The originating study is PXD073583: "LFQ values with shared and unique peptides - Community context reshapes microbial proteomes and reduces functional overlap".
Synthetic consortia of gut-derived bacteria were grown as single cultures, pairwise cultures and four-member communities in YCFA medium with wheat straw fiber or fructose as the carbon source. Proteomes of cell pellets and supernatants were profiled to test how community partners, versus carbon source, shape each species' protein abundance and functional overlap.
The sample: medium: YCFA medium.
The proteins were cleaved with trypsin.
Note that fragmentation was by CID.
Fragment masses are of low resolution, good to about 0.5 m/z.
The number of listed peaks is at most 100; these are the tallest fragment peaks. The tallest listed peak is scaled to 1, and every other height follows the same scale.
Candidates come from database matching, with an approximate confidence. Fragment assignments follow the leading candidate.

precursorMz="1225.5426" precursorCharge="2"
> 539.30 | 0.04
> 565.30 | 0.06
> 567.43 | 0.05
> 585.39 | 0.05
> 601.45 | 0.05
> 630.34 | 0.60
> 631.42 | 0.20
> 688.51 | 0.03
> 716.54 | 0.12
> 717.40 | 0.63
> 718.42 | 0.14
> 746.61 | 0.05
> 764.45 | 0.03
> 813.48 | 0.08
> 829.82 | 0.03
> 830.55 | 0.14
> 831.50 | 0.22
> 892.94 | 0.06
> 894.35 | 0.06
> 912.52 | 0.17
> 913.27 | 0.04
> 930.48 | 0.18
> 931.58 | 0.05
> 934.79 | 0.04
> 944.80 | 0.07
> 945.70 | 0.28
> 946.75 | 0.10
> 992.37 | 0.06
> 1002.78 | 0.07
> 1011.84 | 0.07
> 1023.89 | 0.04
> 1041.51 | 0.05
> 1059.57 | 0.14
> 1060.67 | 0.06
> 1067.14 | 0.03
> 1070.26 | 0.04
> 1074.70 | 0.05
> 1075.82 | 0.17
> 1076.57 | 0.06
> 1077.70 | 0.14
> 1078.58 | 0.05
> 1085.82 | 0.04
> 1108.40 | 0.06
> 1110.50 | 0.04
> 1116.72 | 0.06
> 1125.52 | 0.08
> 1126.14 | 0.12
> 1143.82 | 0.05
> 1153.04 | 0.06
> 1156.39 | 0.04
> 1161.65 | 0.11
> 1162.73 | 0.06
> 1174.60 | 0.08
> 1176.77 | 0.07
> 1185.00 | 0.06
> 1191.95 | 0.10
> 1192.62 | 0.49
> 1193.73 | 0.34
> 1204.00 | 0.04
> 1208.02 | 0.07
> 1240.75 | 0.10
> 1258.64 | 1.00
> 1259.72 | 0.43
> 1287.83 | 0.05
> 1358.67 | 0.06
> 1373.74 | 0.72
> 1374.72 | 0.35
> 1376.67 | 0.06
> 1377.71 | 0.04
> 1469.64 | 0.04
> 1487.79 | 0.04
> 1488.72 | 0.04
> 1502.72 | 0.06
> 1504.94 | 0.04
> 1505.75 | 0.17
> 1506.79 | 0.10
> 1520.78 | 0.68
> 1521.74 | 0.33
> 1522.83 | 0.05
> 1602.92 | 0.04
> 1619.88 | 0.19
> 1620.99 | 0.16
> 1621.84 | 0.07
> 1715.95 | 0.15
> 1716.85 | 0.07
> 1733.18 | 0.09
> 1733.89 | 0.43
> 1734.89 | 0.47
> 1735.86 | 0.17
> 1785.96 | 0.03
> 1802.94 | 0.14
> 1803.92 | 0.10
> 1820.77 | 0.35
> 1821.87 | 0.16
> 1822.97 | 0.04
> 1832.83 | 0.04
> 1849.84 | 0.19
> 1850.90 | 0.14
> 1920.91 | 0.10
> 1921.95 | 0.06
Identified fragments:
601.45,b6
630.34,y6
631.42,y6 M+1
688.51,a7
716.54,b7
717.40,y7
718.42,y7 M+1
830.55,y8
831.50,b8
912.52,b9-H2O
930.48,b9
931.58,b9 M+1
945.70,y9
946.75,y9 M+1
1059.57,b10-H2O
1060.67,b10-H2O M+1
1074.70,y10
1077.70,b10
1078.58,b10 M+1
1161.65,y11
1162.73,y11 M+1
1174.60,b11-H2O
1192.62,b11
1193.73,b11 M+1
1240.75,y12-H2O
1258.64,y12
1259.72,y12 M+1
1358.67,b13-H2O
1373.74,y13
1374.72,y13 M+1
1376.67,b13
1377.71,b13 M+1
1487.79,b14-H2O
1488.72,b14-H2O M+1
1502.72,y14-H2O
1505.75,b14
1506.79,b14 M+1
1520.78,y14
1521.74,y14 M+1
1619.88,y15
1620.99,y15 M+1
1715.95,b16-H2O
1733.89,b16
1734.89,y16
1735.86,y16 M+1
1802.94,b17-H2O
1803.92,b17-H2O M+1
1820.77,b17
1821.87,b17 M+1
1832.83,y17-NH3
1849.84,y17
1850.90,y17 M+1
1920.91,y18
1921.95,y18 M+1
Candidate sequences:
* TVVETADDVM(+15.99)DPSEDISPEDAAK (0.99)
Chemical formula: C100H160N24O45S | Precursor error: +0.7 ppm | Explained intensity: 81% | Bonds covered: 13 of 22 | Measured neutral mass: 2449.071 Da | Stretches of unproven order: T1-T5, P18-K23